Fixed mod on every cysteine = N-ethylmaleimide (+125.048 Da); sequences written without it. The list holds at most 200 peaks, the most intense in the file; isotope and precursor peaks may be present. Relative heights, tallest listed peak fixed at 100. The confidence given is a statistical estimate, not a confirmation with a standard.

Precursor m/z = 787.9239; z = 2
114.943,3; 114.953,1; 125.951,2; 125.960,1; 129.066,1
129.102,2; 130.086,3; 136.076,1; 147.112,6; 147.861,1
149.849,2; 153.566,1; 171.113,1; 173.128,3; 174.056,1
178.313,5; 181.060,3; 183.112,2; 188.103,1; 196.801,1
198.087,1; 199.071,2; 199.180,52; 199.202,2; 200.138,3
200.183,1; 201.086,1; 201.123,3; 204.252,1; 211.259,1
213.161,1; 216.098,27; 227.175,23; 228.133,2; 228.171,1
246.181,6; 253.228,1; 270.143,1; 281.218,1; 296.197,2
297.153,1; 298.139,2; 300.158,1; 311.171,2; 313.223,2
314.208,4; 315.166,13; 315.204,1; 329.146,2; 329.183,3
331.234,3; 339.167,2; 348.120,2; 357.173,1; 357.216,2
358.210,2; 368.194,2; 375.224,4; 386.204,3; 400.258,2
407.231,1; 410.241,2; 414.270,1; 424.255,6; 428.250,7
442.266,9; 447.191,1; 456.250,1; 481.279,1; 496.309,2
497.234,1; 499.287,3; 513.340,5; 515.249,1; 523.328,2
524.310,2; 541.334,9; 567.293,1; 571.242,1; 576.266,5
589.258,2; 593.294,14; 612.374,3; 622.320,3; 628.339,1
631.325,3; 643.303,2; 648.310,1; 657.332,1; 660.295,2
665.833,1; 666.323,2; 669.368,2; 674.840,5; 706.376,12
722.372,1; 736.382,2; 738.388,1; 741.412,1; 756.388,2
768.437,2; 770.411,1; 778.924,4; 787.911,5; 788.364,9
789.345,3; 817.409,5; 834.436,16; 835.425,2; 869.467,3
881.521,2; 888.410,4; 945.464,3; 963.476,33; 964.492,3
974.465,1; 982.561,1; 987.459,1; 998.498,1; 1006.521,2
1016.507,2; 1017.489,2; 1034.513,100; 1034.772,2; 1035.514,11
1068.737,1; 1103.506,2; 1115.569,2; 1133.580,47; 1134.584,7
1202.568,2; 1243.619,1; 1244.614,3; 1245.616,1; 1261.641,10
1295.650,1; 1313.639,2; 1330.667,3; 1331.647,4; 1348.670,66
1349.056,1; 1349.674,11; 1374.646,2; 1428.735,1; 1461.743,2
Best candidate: LISQVAEQLW(diox)EVK
Reliability: very likely, 90%
Modified residues: dioxidation on W10
Molecular formula: C71H115N17O23
Error: -1.2 ppm
Matched intensity: 83%
Neutral mass: 1573.833 Da
Residues the ladder does not order: none
Marked peaks: {"147.112": "y1", "246.181": "y2", "375.224": "y3", "593.294": "y4", "706.376": "y5", "834.436": "y6", "963.476": "y7", "1034.513": "y8", "1133.580": "y9", "567.293": "y9++", "1261.641": "y10", "631.325": "y10++", "1348.670": "y11", "674.840": "y11++", "227.175": "b2", "314.208": "b3", "442.266": "b4", "541.334": "b5", "612.374": "b6", "741.412": "b7", "869.467": "b8", "982.561": "b9", "1428.735": "b12", "129.102": "y1-H2O", "130.086": "y1-NH3", "228.171": "y2-H2O", "357.216": "y3-H2O", "576.266": "y4-NH3", "817.409": "y6-NH3", "945.464": "y7-H2O", "1016.507": "y8-H2O", "1017.489": "y8-NH3", "1115.569": "y9-H2O", "1244.614": "y10-NH3", "622.320": "y10-H2O++", "1330.667": "y11-H2O", "1331.647": "y11-NH3", "665.833": "y11-H2O++", "666.323": "y11-NH3++", "722.372": "y12-H2O++", "296.197": "b3-H2O", "424.255": "b4-H2O", "523.328": "b5-H2O", "524.310": "b5-NH3", "199.180": "a2", "414.270": "a4", "513.340": "a5", "778.924": "precursor-H2O++", "171.113": "int(VA)", "173.128": "int(IS-CO)", "183.112": "int(IS-H2O)", "188.103": "int(SQ-CO)", "198.087": "int(SQ-H2O)", "200.138": "int(QV-CO)", "201.086": "int(AE)", "201.123": "int(IS)", "216.098": "int(SQ)", "228.133": "int(QV)", "297.153": "int(SQV-H2O)", "311.171": "int(ISQ-H2O)", "315.166": "int(SQV)", "329.146": "int(AEQ)", "329.183": "int(ISQ)", "348.120": "int(W(diox)E)", "386.204": "int(SQVA)", "428.250": "int(ISQV)", "589.258": "int(EQLW(diox))", "200.183": "a2 13C", "1035.514": "y8 13C", "1134.584": "y9 13C", "1245.616": "y10-NH3 13C", "1349.674": "y11 13C"}

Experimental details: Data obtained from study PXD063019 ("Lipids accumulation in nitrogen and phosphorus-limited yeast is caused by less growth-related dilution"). The study covers Yarrowia lipolytica and Rhodotorula toruloides. Cleaved with trypsin. For these spectra the fragmentation method was HCD.